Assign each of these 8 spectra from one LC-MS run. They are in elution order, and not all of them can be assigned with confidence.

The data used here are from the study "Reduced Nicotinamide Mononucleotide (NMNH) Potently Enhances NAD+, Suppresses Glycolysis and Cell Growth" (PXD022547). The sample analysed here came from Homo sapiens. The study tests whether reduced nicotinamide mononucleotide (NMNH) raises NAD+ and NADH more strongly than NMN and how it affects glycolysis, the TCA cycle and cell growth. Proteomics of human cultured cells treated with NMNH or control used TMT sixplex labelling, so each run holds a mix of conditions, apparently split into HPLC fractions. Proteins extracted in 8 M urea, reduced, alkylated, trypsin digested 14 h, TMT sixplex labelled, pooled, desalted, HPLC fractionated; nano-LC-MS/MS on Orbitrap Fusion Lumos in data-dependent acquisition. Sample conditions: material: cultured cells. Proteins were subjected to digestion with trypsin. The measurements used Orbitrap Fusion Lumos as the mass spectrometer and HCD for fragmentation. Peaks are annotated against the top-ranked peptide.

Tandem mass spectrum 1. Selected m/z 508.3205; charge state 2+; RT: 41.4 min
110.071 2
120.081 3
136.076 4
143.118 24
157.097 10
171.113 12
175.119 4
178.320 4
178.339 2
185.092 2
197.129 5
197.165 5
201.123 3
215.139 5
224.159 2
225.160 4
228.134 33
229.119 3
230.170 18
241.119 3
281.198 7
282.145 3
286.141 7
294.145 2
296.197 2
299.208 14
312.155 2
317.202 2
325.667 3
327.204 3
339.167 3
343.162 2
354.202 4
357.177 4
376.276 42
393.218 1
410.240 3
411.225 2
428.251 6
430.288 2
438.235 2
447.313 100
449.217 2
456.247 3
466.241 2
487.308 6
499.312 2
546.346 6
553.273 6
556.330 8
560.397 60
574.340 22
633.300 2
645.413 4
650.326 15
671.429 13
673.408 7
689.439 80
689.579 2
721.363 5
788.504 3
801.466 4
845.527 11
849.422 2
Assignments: 376.276 = y1 +K[TMT6plex] | 447.313 = y2 +A | 560.397 = y3 +I | 689.439 = y4 +E | 788.504 = y5 +V | 845.527 = y6 +G | 171.113 = b2 +GL | 228.134 = b3 +G | 327.204 = b4 +V | 456.247 = b5 +E | 430.288 = y2-NH3 | 671.429 = y4-H2O | 438.235 = b5-H2O | 143.118 = a2 | 299.208 = a4 | 428.251 = a5 | 499.312 = parent-H2O 2+ | 157.097 = int. GV | 201.123 = int. VE-CO | 229.119 = int. VE | 286.141 = int. GVE | 230.170 = cleaved tag
Sequence: GLGVEIAK[TMT6plex] - 99%
Modifications: a TMT 6/10/11-plex tag on K8 | Backbone bonds with an ion: 6 of 7 | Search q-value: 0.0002

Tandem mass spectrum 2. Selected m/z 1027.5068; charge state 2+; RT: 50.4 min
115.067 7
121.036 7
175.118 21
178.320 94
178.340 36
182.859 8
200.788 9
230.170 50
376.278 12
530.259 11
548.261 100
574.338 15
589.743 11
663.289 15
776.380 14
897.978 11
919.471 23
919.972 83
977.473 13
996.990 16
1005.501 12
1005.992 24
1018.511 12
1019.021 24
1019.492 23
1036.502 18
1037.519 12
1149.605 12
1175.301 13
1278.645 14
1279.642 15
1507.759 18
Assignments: 175.118 = y1 +R | 548.261 = y4 +MNQ | 663.289 = y5 +D | 776.380 = y6 +I | 1018.511 = y8 +LE | 919.471 = y13 2+ | 574.338 = b3 +TDK[TMT6plex] | 1036.502 = b7 | 1149.605 = b8 +L | 1278.645 = b9 +E | 1019.492 = b7-NH3 | 230.170 = cleaved tag | 1279.642 = b9 isotope
Sequence: TDK[TMT6plex]TMTELEIDMNQR - 99%
Modifications: a TMT 6/10/11-plex tag on K3 | Backbone bonds with an ion: 8 of 14 | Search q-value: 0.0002

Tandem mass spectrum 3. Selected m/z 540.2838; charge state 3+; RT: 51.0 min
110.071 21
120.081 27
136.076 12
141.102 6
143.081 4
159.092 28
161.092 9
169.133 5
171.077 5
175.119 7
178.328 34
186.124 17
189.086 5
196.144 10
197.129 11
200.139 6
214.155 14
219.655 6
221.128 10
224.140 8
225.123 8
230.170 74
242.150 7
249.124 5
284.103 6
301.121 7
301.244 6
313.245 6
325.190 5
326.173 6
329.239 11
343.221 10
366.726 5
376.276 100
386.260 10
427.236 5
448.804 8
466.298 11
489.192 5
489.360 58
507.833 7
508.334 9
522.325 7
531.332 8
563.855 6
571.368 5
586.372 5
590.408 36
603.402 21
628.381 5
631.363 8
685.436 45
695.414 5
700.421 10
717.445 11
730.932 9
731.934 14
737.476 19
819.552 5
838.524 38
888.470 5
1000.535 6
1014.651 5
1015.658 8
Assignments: 376.276 = y1 +K[TMT6plex] | 489.360 = y2 +L | 603.402 = y3 +N | 717.445 = y4 +N | 189.086 = b2 +TS | 489.192 = b5 +DAN | 586.372 = y3-NH3 | 700.421 = y4-NH3 | 1000.535 = y6-NH3 | 171.077 = b2-H2O | 161.092 = a2 | 159.092 = imm(W) | 230.170 = cleaved tag
Sequence: TSDANINWNNLK[TMT6plex] - 99%
Modifications: a TMT 6/10/11-plex tag on K12 | Backbone bonds with an ion: 6 of 11 | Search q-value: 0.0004

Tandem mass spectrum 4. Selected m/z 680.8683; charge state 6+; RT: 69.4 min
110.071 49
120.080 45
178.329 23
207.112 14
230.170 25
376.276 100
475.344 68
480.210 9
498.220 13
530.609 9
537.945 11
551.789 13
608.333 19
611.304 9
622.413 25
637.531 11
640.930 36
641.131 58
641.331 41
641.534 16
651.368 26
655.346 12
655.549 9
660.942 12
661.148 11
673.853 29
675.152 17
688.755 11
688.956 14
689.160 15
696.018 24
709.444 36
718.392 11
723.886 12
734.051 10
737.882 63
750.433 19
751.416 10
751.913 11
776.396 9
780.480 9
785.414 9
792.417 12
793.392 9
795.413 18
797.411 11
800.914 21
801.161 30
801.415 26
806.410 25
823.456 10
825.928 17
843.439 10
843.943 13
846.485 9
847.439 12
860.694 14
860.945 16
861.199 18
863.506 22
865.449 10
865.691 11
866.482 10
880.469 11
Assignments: 376.276 = y1 +K[TMT6plex] | 475.344 = y2 +V | 622.413 = y3 +F | 709.444 = y4 +S | 780.480 = y5 +A | 823.456 = y18 3+ | 551.789 = b7 2+ | 608.333 = b8 2+ +L | 673.853 = b9 2+ +M | 737.882 = b10 2+ +Q | 806.410 = b11 2+ +H | 537.945 = b11 3+ | 797.411 = b11-H2O 2+ | 110.071 = imm(H) | 120.080 = imm(F) | 230.170 = cleaved tag
Sequence: [TMT6plex]-ERPTYPELMQHPFFTLHESK[TMT6plex]GTDVASFVK[TMT6plex] at M+1 - 90%
Modifications: a TMT 6/10/11-plex tag on the N-terminus, a TMT 6/10/11-plex tag on K20 and a TMT 6/10/11-plex tag on K29 | Backbone bonds with an ion: 10 of 28 | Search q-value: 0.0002

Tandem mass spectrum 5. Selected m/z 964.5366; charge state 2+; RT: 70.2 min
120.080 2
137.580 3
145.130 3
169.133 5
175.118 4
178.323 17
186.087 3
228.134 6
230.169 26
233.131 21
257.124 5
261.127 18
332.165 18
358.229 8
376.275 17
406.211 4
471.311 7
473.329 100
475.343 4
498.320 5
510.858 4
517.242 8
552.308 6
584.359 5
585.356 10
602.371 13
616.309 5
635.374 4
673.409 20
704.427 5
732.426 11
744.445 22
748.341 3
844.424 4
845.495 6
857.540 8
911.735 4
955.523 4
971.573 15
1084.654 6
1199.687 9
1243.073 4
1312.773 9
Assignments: 376.275 = y1 +K[TMT6plex] | 473.329 = y2 +P | 602.371 = y3 +E | 673.409 = y4 +A | 744.445 = y5 +A | 971.573 = y7 +NL | 1084.654 = y8 +I | 1199.687 = y9 +D | 1312.773 = y10 +L | 261.127 = b2 +M[Oxidation]I | 332.165 = b3 +A | 517.242 = b5 +GQ | 616.309 = b6 +V | 844.424 = b8 +LD | 584.359 = y3-H2O | 233.131 = a2 | 186.087 = int. GQ | 228.134 = int. QV | 257.124 = int. AGQ | 230.169 = cleaved tag
Sequence: M[Oxidation]IAGQVLDINLAAEPK[TMT6plex] - 99%
Modifications: oxidation on M1 and a TMT 6/10/11-plex tag on K16 | Backbone bonds with an ion: 12 of 15 | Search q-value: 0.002

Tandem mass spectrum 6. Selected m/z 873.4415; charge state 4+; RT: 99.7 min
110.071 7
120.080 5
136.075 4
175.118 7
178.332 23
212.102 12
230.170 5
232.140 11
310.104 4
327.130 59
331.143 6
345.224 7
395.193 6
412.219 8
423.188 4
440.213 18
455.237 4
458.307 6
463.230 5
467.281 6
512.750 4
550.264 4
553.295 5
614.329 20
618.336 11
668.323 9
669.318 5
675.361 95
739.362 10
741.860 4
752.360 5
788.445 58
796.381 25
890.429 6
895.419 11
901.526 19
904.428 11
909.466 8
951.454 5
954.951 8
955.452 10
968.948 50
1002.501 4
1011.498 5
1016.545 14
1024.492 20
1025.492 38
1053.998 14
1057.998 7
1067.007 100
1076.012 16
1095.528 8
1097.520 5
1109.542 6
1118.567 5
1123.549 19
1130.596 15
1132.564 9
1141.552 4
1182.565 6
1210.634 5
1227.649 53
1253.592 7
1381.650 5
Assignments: 175.118 = y1 +R | 232.140 = y2 +G | 345.224 = y3 +I | 458.307 = y4 +I | 618.336 = y5 +C[Carbamidomethyl] | 675.361 = y6 +G | 788.445 = y7 +I | 901.526 = y8 +L | 1016.545 = y9 +D | 1130.596 = y10 +N | 1227.649 = y11 +P | 614.329 = y11 2+ | 668.323 = b3 +[TMT6plex]-GYW[Dioxidation] | 739.362 = b4 +A | 796.381 = b5 +G | 909.466 = b6 +L | 1024.492 = b7 +D | 1095.528 = b8 +A | 1182.565 = b9 +S | 1253.592 = b10 +A | 1381.650 = b11 +Q | 904.428 = b15 2+ | 968.948 = b16 2+ +E | 1025.492 = b17 2+ +L | 1076.012 = b18 2+ +T | 1132.564 = b19 2+ +I | 1210.634 = y11-NH3 | 895.419 = b15-H2O 2+ | 1067.007 = b18-H2O 2+ | 1123.549 = b19-H2O 2+ | 212.102 = int. PN | 327.130 = int. PND | 331.143 = int. IGC[Carbamidomethyl] | 440.213 = int. IPND | 553.295 = int. PNDLI | 110.071 = imm(H) | 136.075 = imm(Y) | 230.170 = cleaved tag
Sequence: [TMT6plex]-GYW[Dioxidation]AGLDASAQTTSHELTIPNDLIGC[Carbamidomethyl]IIGR - 85%
Modifications: a TMT 6/10/11-plex tag on the N-terminus, dioxidation on W3 and carbamidomethylation on C26 | Backbone bonds with an ion: 24 of 29

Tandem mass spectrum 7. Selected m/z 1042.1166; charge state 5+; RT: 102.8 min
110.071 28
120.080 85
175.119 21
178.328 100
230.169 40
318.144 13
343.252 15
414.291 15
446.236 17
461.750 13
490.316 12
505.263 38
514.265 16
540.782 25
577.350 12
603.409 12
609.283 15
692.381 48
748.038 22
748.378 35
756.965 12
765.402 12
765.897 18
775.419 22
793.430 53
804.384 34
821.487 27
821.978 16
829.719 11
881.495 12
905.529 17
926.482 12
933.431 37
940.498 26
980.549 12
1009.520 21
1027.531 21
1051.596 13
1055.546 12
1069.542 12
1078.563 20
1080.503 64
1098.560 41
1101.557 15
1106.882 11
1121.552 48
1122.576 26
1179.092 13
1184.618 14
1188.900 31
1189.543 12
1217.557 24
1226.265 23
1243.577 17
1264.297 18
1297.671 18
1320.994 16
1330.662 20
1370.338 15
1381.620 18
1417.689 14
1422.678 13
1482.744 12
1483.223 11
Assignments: 175.119 = y1 +R | 446.236 = y4 +AAE | 804.384 = y7 +TQE | 933.431 = y8 +E | 1080.503 = y9 +F | 1217.557 = y10 +H | 609.283 = y10 2+ | 1121.552 = y18 2+ | 748.038 = y18 3+ | 1179.092 = y19 2+ +N[Deamidated] | 1243.577 = y20 2+ +E | 1226.265 = y28 3+ | 1320.994 = y31 3+ +GNI | 1422.678 = y34 3+ +SAF | 414.291 = b2 +[TMT6plex]-AL | 577.350 = b3 +Y | 692.381 = b4 +D | 793.430 = b5 +T | 940.498 = b6 +F | 1027.531 = b7 +S | 1098.560 = b8 +A | 1482.744 = b22 2+ | 775.419 = b5-H2O | 1009.520 = b7-H2O | 110.071 = imm(H) | 120.080 = imm(F) | 230.169 = cleaved tag | 748.378 = y18 3+ isotope
Sequence: [TMT6plex]-ALYDTFSAFGNILSC[Carbamidomethyl]K[TMT6plex]VVC[Carbamidomethyl]DEN[Deamidated]GSK[TMT6plex]GYGFVHFETQEAAER at M+1 - 70%; else [TMT6plex]-ALYDTFSAFGN[Deamidated]ILSC[Carbamidomethyl]K[TMT6plex]VVC[Carbamidomethyl]DENGSK[TMT6plex]GYGFVHFETQEAAER at M+1 - 20%

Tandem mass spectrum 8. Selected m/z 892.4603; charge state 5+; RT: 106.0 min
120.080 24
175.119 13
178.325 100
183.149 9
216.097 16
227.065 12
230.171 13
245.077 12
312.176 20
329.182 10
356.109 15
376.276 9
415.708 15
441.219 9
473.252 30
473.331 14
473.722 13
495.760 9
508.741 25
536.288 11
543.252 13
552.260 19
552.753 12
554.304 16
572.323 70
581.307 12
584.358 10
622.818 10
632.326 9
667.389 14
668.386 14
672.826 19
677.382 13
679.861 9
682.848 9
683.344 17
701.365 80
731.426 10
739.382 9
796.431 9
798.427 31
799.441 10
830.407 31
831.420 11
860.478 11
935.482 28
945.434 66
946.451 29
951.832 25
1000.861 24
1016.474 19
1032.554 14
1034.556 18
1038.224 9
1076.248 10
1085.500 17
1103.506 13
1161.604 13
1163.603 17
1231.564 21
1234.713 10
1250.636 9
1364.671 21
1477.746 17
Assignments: 175.119 = y1 +R | 312.176 = y2 +H | 441.219 = y3 +E | 554.304 = y4 +L | 667.389 = y5 +L | 798.427 = y6 +M | 935.482 = y7 +H | 1034.556 = y8 +V | 1163.603 = y9 +E | 1250.636 = y10 +S | 1364.671 = y11 +N | 1477.746 = y12 +L | 739.382 = y12 2+ | 1038.224 = y24 3+ | 473.252 = b3 +[TMT6plex]-AGD | 572.323 = b4 +V | 701.365 = b5 +E | 830.407 = b6 +E | 945.434 = b7 +D | 1016.474 = b8 +A | 1103.506 = b9 +S | 1231.564 = b10 +Q | 536.288 = y4-H2O | 1085.500 = b9-H2O | 216.097 = int. SQ | 227.065 = int. ED-H2O | 245.077 = int. ED | 329.182 = int. SQL | 584.358 = int. PK[TMT6plex]E | 731.426 = int. FPK[TMT6plex]E | 120.080 = imm(F) | 230.171 = cleaved tag | 668.386 = y5 isotope
Sequence: [TMT6plex]-AGDVEEDASQLIFPK[TMT6plex]EFETAETLLNSEVHMLLEHR at M+2 - 99%
Modifications: a TMT 6/10/11-plex tag on the N-terminus and a TMT 6/10/11-plex tag on K15 | Backbone bonds with an ion: 21 of 34 | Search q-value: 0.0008